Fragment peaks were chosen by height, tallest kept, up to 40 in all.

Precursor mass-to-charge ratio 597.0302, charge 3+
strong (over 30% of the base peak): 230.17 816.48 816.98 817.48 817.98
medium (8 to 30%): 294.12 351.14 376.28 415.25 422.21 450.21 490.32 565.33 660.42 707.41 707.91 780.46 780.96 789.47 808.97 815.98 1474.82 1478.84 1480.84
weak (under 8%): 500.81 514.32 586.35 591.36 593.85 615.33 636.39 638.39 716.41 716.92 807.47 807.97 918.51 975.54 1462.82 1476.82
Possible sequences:
  [+229.1629]-GQVK[+229.1629]EEGINK[+229.1629] (very high)
Chemical formula: C70[13C]12H140N17[15N]3O23
Calculated monoisotopic mass: 1788.0714 Da
Intensity explained: 27%
Bonds covered: 8 of 9
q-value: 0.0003
Protein match: Poly [ADP-ribose] polymerase 1 (PARP1, P09874)
Location: 509-518
Residues the ladder does not order: G1-Q2
Assignments:
  230.17 intact tag
  376.28 y1
  415.25 b2
  490.32 y2
  500.81 b5^2
  514.32 b3
  565.33 b6^2
  591.36 precursor-17^3
  593.85 b7^2
  638.39 y7^2
  660.42 y4
  707.41 b9^2
  707.91 b9^2 isotope
  789.47 y5
  918.51 y6

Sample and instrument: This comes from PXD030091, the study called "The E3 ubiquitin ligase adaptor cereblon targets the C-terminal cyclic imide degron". The study's record names Homo sapiens and Bos taurus. Recorded for this sample: strain: MM.1S; material: cells. Peptides were produced with trypsin as the protease. Mass spectrometer Orbitrap Fusion Lumos, fragmentation HCD.